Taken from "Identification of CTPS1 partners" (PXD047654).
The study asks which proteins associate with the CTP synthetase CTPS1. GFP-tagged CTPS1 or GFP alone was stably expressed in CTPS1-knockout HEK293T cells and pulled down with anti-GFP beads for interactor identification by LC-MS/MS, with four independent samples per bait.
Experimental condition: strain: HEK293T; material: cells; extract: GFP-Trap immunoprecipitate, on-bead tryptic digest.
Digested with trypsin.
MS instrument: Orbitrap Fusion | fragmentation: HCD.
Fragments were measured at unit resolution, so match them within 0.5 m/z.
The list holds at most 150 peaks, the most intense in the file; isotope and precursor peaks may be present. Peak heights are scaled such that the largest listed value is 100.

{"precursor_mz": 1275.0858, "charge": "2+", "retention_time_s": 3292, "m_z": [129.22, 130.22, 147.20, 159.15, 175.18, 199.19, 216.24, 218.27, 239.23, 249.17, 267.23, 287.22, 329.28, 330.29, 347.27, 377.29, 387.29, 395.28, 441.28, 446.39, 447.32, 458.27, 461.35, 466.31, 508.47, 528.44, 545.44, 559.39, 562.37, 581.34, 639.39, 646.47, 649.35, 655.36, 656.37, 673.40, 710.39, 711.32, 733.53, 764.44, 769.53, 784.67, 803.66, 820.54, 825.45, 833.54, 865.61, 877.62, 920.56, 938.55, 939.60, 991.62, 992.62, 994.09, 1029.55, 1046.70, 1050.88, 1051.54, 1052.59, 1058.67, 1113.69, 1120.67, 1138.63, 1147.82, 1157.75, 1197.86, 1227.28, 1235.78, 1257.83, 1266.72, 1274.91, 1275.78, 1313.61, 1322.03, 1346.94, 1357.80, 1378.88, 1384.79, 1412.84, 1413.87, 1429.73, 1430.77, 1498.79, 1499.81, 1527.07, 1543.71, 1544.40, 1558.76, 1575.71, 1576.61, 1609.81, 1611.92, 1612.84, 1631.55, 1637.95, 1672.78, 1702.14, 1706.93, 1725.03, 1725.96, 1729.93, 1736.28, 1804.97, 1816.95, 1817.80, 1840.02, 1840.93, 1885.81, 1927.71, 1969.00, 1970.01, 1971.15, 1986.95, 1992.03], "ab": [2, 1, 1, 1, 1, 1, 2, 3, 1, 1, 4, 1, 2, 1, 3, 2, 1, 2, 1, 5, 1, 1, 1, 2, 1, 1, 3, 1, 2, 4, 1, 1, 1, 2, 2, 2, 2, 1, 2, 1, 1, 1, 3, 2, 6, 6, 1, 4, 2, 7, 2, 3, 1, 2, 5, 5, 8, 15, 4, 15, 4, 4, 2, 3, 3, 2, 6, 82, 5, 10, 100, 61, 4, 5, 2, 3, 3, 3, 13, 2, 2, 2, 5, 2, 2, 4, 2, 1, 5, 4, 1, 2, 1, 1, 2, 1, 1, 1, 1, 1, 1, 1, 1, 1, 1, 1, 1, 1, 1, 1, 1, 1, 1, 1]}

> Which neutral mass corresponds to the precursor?
2548.157 Da, calculated as (m/z − 1.00728) × 2.

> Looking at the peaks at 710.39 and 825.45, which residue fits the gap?
For a gap of 115.06, the match is aspartate (D), with residue mass 115.03.

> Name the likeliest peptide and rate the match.
HEQADEDLLSQYENGSSTVVEAK
Estimated confidence: 99%

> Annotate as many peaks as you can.
147.20 -> y1 | 218.27 -> y2 | 347.27 -> y3 | 446.39 -> y4 | 545.44 -> y5 | 646.47 -> y6 | 733.53 -> y7 | 820.54 -> y8 | 877.62 -> y9 | 991.62 -> y10 | 1498.79 -> y14 | 267.23 -> b2 | 395.28 -> b3 | 581.34 -> b5 | 710.39 -> b6 | 825.45 -> b7 | 938.55 -> b8 | 1051.54 -> b9 | 1138.63 -> b10 | 1429.73 -> b12 | 1558.76 -> b13 | 1672.78 -> b14 | 129.22 -> y1-H2O | 329.28 -> y3-H2O | 803.66 -> y8-NH3 | 377.29 -> b3-H2O | 1412.84 -> b12-NH3 | 447.32 -> y4 isotope | 711.32 -> b6 isotope | 939.60 -> b8 isotope | 992.62 -> y10 isotope | 1052.59 -> b9 isotope | 1413.87 -> b12-NH3 isotope | 1430.77 -> b12 isotope | 1499.81 -> y14 isotope

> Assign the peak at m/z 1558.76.
m/z 1558.76 is due to b13, that is, the first 13 residues (HEQADEDLLSQYE), charge 1+.